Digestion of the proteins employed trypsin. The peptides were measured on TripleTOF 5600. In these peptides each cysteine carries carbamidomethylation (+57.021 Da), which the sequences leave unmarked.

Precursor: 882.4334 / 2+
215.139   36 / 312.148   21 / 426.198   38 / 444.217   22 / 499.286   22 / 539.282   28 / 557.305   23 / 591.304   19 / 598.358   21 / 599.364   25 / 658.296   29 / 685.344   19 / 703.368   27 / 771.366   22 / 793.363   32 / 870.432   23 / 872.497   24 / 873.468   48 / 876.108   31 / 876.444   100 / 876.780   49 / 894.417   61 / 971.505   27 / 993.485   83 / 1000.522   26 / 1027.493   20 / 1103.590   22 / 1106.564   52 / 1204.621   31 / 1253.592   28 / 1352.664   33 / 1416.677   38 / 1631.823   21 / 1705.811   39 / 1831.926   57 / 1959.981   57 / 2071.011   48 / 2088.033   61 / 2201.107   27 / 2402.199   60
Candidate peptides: {"YAIYM(ox)IVTSDESSIR": "near certain"}
PTMs: oxidation on M5 | Chemical formula: C77H122N18O27S | Calculated monoisotopic mass: 1762.8448 Da | Error: +4.2 ppm | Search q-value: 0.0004 | Precursor neutral mass: 1762.852 Da
Assignments:
591.304,y5
658.296,b5
771.366,b6
793.363,y7
870.432,b7
894.417,y8
971.505,b8
993.485,y9
1106.564,y10
1253.592,y11
1352.664,y12-CH4SO
1416.677,y12